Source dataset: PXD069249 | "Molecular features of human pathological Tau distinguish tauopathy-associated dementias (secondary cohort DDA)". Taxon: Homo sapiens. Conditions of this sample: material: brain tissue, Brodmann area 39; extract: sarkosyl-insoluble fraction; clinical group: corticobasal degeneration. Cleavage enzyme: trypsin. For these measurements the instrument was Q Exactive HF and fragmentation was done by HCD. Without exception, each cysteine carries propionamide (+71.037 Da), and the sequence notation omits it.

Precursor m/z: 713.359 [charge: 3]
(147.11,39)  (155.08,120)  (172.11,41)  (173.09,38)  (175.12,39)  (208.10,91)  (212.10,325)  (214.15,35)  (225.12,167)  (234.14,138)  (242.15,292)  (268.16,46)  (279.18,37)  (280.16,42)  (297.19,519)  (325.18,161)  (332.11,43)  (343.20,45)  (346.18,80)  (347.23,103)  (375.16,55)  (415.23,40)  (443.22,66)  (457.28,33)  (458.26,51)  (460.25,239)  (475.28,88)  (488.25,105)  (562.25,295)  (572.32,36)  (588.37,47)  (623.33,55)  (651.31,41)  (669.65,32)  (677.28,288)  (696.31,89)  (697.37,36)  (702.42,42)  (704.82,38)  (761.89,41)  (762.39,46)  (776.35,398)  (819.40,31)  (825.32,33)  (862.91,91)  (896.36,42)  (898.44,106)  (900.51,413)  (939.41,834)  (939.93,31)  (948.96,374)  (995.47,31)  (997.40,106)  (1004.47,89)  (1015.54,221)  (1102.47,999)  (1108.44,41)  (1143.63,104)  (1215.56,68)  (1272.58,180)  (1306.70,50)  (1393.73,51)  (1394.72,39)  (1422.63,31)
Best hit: LQTASDESYKDPTNIQLSK (confident, 99%)
PTMs: none
Chemical formula: C91H148N24O35
Cleavages seen: 15 of 18
Source protein: Isoform 2 of Spectrin alpha chain, non-erythrocytic 1 (SPTAN1, Q13813-2)
Organism: Homo sapiens
Precursor neutral mass: 2137.055 Da
Order not fixed by the main ion series: L1-Q2, P12-N14
Labelled peaks: 147.11 [y(1) +K]; 234.14 [y(2) +S]; 347.23 [y(3) +L]; 475.28 [y(4) +Q]; 588.37 [y(5) +I]; 900.51 [y(8) +PTN]; 1015.54 [y(9) +D]; 1143.63 [y(10) +K]; 572.32 [y(10) 2+]; 1306.70 [y(11) +Y]; 1393.73 [y(12) +S]; 697.37 [y(12) 2+]; 761.89 [y(13) 2+ +E]; 819.40 [y(14) 2+ +D]; 862.91 [y(15) 2+ +S]; 898.44 [y(16) 2+ +A]; 948.96 [y(17) 2+ +T]; 242.15 [b(2) +LQ]; 343.20 [b(3) +T]; 457.28 [y(4)-H2O]; 458.26 [y(4)-NH3]; 1004.47 [y(18)-NH3 2+]; 225.12 [b(2)-NH3]; 325.18 [b(3)-H2O]; 214.15 [a(2)]; 332.11 [int. SDE]; 762.39 [y(13) 2+ iso1]
Looks chimeric with: GPGLYYVDSEGNR, charge 2, m/z 713.83; its peaks: 155.08 [b(2)]; 175.12 [y(1)]; 212.10 [b(3)]; 346.18 [y(3)]; 488.25 [b(5)]; 562.25 [y(5)]; 651.31 [b(6)]; 677.28 [y(6)]; 776.35 [y(7)]; 939.41 [y(8)]; 1102.47 [y(9)]; 1215.56 [y(10)]; 1272.58 [y(11)]